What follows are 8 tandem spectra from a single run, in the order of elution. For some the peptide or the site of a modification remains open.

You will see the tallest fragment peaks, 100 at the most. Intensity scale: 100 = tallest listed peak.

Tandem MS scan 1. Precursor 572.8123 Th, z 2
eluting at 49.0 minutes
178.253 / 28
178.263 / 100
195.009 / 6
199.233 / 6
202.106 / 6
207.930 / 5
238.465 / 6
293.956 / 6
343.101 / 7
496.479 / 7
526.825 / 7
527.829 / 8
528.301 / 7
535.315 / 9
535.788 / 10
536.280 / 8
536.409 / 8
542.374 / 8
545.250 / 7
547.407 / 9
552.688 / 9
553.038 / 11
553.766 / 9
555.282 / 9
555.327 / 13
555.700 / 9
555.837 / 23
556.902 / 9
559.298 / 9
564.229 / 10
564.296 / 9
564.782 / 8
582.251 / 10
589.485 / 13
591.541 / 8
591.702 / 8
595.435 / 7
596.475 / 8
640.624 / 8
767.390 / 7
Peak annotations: -
Proposed sequence: unassigned
Measured neutral mass: 1143.610 Da

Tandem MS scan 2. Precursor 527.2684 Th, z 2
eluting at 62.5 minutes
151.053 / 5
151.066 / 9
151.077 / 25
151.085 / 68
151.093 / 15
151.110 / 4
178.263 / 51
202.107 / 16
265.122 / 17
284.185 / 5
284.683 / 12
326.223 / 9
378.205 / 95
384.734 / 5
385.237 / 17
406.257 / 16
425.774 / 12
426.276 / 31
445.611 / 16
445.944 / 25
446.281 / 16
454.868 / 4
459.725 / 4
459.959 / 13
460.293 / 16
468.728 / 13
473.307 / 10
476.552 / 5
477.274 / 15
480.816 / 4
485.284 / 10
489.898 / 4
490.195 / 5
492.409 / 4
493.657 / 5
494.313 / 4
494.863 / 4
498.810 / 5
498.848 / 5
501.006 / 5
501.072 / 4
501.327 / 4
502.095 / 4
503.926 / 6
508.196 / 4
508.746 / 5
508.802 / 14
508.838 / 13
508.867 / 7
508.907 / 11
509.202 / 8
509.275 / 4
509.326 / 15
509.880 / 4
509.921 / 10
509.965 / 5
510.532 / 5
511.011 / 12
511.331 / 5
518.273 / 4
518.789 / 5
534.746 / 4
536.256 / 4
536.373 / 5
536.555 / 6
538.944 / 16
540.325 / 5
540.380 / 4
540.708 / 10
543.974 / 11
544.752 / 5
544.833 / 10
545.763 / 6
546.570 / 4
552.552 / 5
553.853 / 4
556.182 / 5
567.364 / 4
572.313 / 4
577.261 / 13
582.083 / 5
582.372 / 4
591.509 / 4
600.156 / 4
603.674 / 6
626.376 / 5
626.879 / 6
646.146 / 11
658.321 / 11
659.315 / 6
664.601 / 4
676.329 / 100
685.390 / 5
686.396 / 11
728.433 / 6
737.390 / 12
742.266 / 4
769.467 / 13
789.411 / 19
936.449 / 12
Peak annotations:
- b6, 676.329
- y3, 378.205
- b7, 789.411
- y2, 265.122
- y4, 477.274
- b5, 577.261
- y6, 737.390
- b8, 936.449
- b6-H2O, 658.321
Proposed sequence: TTNPYVLM[+15.9949]V, probability 99%
Formula: C47H76N10O15S | Source protein: Lymphocyte cytosolic protein 2 (LCP2, Q13094) | Measured neutral mass: 1052.522 Da

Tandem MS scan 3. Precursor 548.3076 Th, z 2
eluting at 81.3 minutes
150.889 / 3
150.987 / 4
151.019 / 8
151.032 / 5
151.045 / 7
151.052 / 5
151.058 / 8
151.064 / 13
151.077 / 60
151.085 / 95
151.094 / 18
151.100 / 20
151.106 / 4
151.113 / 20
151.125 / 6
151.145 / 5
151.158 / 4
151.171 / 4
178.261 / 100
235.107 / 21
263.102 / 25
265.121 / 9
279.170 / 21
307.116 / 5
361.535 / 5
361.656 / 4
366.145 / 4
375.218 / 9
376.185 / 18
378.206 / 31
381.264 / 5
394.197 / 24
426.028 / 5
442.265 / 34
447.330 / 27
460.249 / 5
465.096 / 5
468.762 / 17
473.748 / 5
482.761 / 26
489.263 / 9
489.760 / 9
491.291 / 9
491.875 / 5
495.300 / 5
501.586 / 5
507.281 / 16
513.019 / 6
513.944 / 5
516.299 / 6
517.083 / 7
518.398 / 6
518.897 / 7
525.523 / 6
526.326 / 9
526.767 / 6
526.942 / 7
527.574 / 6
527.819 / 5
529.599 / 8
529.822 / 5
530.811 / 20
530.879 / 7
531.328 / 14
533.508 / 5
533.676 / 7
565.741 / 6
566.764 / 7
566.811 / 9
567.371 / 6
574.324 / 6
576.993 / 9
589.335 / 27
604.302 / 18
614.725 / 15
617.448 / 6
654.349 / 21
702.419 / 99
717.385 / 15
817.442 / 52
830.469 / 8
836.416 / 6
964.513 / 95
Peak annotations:
- b6, 702.419
- b8, 964.513
- b7, 817.442
- b4, 442.265
- b5, 589.335
- b8^2+, 482.761
- y3, 394.197
- y2, 279.170
- y5, 654.349
- y3-H2O, 376.185
- y4, 507.281
- y7-H2O, 836.416
Proposed sequence: KLAEFIDFL, probability 99%
Formula: C54H82N10O14 | Source protein: GDP-fucose protein O-fucosyltransferase 4 (FUT11, Q495W5) | Measured neutral mass: 1094.601 Da

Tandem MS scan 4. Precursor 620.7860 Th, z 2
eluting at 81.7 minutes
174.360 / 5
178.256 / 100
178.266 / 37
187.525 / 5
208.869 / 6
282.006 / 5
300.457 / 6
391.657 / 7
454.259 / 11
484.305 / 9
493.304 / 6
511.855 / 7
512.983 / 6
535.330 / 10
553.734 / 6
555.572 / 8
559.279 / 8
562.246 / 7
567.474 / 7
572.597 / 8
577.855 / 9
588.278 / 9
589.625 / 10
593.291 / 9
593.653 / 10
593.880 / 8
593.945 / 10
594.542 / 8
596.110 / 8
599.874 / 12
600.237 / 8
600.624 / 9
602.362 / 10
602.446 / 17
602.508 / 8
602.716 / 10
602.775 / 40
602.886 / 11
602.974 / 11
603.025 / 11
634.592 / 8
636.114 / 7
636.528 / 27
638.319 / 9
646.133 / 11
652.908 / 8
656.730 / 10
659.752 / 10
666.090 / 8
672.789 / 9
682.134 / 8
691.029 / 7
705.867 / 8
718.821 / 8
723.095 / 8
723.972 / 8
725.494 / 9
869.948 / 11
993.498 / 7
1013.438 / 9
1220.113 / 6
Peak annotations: -
Proposed sequence: unassigned
Measured neutral mass: 1239.557 Da

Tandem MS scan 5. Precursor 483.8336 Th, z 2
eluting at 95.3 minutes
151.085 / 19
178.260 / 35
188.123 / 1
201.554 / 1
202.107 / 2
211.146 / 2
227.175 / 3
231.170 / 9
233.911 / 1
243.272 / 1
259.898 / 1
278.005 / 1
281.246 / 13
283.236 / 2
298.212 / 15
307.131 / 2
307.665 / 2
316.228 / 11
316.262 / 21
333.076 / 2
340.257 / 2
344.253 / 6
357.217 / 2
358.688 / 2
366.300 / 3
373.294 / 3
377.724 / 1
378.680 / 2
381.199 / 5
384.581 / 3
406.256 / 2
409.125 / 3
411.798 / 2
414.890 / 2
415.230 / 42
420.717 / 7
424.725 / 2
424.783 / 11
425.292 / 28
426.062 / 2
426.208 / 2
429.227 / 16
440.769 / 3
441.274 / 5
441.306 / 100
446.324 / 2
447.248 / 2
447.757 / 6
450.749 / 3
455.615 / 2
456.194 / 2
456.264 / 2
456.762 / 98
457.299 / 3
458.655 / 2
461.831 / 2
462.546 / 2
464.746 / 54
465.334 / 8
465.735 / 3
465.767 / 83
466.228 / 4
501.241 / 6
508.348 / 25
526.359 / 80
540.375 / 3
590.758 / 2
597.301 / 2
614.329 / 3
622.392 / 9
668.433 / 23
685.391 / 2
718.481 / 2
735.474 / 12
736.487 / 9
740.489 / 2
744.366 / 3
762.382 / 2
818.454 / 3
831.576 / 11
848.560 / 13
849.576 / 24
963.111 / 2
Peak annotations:
- y4, 441.306
- b5, 526.359
- b5-H2O, 508.348
- b8, 849.576
- b8-H2O, 831.576
- b7, 736.487
- y2, 231.170
- y3, 344.253
- b2, 227.175
- y5, 540.375
- y7, 740.489
- b7-H2O, 718.481
- b3, 340.257
Proposed sequence: ILLSVPLLV, probability 99%
Formula: C48H87N9O11 | Source protein: Coatomer subunit alpha (COPA, P53621) | Measured neutral mass: 965.653 Da
Another precursor seems to contribute: ALLPLNILV [z=2] - b3 298.212, b6 622.392, y6 668.433, b7 735.474, b8 848.560

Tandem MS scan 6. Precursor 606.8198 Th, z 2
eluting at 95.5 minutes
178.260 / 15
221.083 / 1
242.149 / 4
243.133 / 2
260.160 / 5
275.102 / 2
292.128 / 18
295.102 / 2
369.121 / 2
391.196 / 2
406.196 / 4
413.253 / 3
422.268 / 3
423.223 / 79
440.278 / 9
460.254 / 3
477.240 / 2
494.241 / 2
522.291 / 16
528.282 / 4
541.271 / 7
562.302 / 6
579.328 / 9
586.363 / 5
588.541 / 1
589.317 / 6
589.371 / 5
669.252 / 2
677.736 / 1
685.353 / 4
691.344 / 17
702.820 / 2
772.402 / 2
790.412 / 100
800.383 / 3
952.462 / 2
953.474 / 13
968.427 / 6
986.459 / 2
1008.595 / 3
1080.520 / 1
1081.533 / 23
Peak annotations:
- b6, 790.412
- y3, 423.223
- b8, 1081.533
- internal YQ, 292.128
- b5, 691.344
- y4, 522.291
- b7, 953.474
- y2, 260.160
- b4, 528.282
- y3-NH3, 406.196
- y2-H2O, 242.149
- y5, 685.353
- y6, 800.383
- b3, 413.253
- internal VYQ, 391.196
- y7, 986.459
- y2-NH3, 243.133
- b6-H2O, 772.402
Proposed sequence: LLWDYVYQL, probability 99%
Formula: C61H85N11O15 | Measured neutral mass: 1211.625 Da

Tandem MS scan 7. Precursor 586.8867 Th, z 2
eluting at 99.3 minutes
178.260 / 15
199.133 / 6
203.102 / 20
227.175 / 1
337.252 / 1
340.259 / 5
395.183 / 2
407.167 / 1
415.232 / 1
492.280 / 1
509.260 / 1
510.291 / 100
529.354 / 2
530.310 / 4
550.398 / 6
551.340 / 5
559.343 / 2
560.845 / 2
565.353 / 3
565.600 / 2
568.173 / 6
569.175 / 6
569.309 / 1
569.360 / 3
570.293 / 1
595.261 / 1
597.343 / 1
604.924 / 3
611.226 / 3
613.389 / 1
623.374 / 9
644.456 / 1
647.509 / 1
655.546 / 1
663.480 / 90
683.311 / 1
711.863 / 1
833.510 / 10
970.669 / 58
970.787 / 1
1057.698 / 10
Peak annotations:
- y5, 510.291
- b6, 663.480
- b9, 970.669
- y2, 203.102
- y8, 833.510
- b10, 1057.698
- y6, 623.374
- b5, 550.398
- b3, 340.259
- b2, 227.175
- y5-H2O, 492.280
Proposed sequence: LLLPLLPPLSP, probability 99%
Formula: C59H101N11O13 | Source protein: Insulin-like growth factor-binding protein-like 1 (IGFBPL1, Q8WX77) | Measured neutral mass: 1171.759 Da

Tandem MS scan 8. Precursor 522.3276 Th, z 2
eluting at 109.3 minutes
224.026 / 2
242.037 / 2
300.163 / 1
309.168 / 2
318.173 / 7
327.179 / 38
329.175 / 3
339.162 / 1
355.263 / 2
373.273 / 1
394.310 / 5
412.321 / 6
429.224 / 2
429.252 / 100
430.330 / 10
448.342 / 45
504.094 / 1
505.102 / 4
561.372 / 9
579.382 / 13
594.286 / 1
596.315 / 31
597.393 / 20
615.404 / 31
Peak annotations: -
Proposed sequence: unknown
Measured neutral mass: 1042.641 Da

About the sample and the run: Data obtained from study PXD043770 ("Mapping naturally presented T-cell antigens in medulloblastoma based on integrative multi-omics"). Sample origin: Homo sapiens. Experimental condition: material: brain tumor tissue; clinical group: medulloblastoma; extract: HLA class I immunoprecipitation (W6/32). The workflow contained no protease digestion step. Instrument: Orbitrap Fusion Lumos, CID.